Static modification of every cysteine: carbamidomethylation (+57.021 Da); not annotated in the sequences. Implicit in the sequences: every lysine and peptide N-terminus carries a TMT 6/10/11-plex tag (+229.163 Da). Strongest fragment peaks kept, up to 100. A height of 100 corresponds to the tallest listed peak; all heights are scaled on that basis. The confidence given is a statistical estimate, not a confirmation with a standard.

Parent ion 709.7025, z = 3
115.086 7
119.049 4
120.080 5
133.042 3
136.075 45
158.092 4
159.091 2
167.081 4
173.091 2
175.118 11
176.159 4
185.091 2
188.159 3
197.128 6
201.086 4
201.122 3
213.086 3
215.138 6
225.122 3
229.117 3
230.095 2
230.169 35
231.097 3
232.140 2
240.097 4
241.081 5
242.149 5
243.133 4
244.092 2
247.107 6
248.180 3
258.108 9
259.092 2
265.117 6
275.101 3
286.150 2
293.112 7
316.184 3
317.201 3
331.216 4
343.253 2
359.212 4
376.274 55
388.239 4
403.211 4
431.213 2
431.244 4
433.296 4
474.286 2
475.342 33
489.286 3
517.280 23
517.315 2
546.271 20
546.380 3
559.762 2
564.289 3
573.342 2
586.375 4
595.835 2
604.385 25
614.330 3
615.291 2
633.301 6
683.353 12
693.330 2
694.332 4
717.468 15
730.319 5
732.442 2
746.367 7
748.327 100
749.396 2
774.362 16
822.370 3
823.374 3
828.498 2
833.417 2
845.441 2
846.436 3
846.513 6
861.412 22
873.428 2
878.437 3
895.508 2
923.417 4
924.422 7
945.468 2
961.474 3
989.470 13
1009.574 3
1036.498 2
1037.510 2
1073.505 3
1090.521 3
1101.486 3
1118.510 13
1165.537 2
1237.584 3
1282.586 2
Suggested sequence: SNDSDLQEYELEVK
Confidence: confident, 99%
Other contenders: n/a
Mods: only the fixed ones | Formula: C86[13C]8H149N19[15N]2O34 | Theoretical neutral mass: 2126.0785 Da | Mass error: +3.4 ppm | Explained intensity: 65% | Precursor neutral mass: 2126.086 Da
Matched peaks:
748.327  b5
376.274  y1
136.075  Imm-Y
230.169  cleaved tag
475.342  y2
604.385  y3
861.412  b6
546.271  b3
717.468  y4
1118.510  b8
989.470  b7
258.108  int(QE)
293.112  int(EY)
215.138  int(EL-28)
265.117  int(EY-28)
846.513  y5
633.301  b4
730.319  b5-18
242.149  int(LQ)
586.375  y3-18
431.244  b2
243.133  int(EL)
240.097  int(QE-18)
201.122  int(DL-28)
961.474  a7
275.101  int(EY-18)
317.201  b1
1090.521  a8
225.122  int(EL-18)
1009.574  y6
1101.486  b8-17
229.117  int(DL)
828.498  y5-18
615.291  b4-18
833.417  a6

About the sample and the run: Sample origin: Homo sapiens. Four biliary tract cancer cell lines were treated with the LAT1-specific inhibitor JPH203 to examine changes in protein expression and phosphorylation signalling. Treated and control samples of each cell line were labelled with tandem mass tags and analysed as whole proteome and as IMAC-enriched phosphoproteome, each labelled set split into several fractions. The protease here was trypsin. Instrument of acquisition: Q Exactive.